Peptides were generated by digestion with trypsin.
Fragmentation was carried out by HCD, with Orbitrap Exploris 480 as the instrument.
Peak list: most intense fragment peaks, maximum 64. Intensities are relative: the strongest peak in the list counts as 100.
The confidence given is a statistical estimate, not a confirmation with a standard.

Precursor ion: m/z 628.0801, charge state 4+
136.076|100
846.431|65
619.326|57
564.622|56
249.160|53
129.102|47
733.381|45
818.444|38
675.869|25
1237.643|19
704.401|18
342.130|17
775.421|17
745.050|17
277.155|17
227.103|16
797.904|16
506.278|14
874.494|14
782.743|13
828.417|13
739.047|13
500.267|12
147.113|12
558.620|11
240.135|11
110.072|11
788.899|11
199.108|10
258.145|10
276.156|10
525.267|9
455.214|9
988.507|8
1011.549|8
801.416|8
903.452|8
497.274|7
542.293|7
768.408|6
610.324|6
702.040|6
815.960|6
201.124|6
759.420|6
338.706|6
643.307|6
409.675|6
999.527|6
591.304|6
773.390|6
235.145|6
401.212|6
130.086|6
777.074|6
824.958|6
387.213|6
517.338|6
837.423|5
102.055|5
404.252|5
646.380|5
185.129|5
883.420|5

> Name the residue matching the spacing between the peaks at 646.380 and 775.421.
The residue mass of glutamate (E) is 129.043, which matches the gap of 129.041.

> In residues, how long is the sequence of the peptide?
Length: 21 residues.

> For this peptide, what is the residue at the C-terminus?
Lysine, i.e. K.

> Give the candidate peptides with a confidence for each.
1. YLEKGLNPEDLPEHVEELKEK, probability 0.99

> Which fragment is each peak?
imm(E) (102.06), imm(H) (110.07), y_1-H2O (129.10), y_1-NH3 (130.09), imm(Y) (136.08), y_1 (147.11), internal-PE-CO (199.11), internal-PE (227.10), a_2 (249.16), y_2-H2O (258.15), y_2 (276.16), b_2 (277.16), internal-PED (342.13), b_7-NH3 2+ (401.21), y_3 (404.25), internal-PEDL (455.21), y_8-H2O 2+ (497.27), y_8 2+ (506.28), y_4 (517.34), y_14 3+ (564.62), y_10-H2O 2+ (610.32), y_10 2+ (619.33), y_5 (646.38), y_11 2+ (675.87), y_18 3+ (702.04), b_6 (704.40), y_12 2+ (733.38), y_19 3+ (745.05), y_6 (775.42), y_20 3+ (782.74), y_13-H2O 2+ (788.90), y_13 2+ (797.90), b_7-NH3 (801.42), b_7 (818.44), y_14-H2O 2+ (837.42), y_14 2+ (846.43), y_7 (874.49), y_15 2+ (903.45), y_17 2+ (988.51), y_8 (1011.55), y_10 (1237.64)

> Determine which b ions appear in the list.
b2, b6 and b7.